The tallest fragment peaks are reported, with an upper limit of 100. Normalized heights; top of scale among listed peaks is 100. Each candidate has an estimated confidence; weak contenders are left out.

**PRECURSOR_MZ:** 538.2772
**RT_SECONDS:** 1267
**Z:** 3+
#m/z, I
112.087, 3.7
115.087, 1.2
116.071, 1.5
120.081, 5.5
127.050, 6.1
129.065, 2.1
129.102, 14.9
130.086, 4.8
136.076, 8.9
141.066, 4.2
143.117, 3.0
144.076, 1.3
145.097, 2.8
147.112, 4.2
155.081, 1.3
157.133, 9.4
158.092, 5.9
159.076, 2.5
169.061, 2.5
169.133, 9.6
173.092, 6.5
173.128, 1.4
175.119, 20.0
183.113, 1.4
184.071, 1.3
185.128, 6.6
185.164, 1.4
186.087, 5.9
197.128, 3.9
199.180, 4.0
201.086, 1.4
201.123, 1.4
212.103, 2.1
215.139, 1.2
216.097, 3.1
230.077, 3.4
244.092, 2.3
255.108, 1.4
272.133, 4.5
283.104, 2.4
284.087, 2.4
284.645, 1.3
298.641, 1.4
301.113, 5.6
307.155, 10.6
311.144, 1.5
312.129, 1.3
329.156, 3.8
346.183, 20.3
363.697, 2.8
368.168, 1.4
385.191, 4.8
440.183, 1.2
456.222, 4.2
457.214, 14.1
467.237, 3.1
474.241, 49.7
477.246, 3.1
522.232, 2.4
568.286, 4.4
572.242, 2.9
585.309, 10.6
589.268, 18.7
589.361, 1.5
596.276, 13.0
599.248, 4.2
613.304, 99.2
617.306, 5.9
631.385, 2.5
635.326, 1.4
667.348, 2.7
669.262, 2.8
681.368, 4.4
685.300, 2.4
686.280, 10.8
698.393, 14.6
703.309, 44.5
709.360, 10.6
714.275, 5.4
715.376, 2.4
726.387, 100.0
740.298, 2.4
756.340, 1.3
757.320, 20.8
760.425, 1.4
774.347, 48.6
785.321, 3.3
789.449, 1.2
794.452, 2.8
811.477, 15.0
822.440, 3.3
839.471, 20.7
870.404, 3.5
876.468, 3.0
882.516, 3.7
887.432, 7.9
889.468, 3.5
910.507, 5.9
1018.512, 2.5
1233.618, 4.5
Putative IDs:
- (+57.02)-NGRVEIIANDQGNR [0.70]
Peak annotations: 112.087 immonium R-NH3 | 144.076 a1+ | 157.133 int IA-CO | 158.092 y1-NH3+ | 175.119 y1+ | 185.128 int IA | 186.087 int AN | 216.097 int DQ-CO | 230.077 int ND | 244.092 int DQ | 272.133 y2-NH3+ | 298.641 b5-NH3++ | 301.113 int AND | 307.155 b5++ | 329.156 y3-NH3+ | 346.183 y3+ | 363.697 b6++ | 368.168 b3-NH3+ | 385.191 b3+ | 457.214 y4-NH3+ | 467.237 b4-NH3+ | 474.241 y4+ | 572.242 y5-NH3+ | 585.309 a5+ | 589.268 y5+ | 596.276 b5-NH3+ | 613.304 b5+ | 685.300 y6-H2O+ | 686.280 y6-NH3+ | 698.393 a6+ | 703.309 y6+ | 709.360 b6-NH3+ | 726.387 b6+ | 756.340 y7-H2O+ | 757.320 y7-NH3+ | 774.347 y7+ | 811.477 a7+ | 822.440 b7-NH3+ | 839.471 b7+ | 870.404 y8-NH3+ | 882.516 a8+ | 887.432 y8+ | 910.507 b8+

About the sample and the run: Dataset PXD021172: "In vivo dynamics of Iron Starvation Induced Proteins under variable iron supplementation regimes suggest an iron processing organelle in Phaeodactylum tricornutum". Sample organism: Phaeodactylum tricornutum. Experimental condition: material: cells. The protease here was trypsin. Spectrometer: Q Exactive Plus.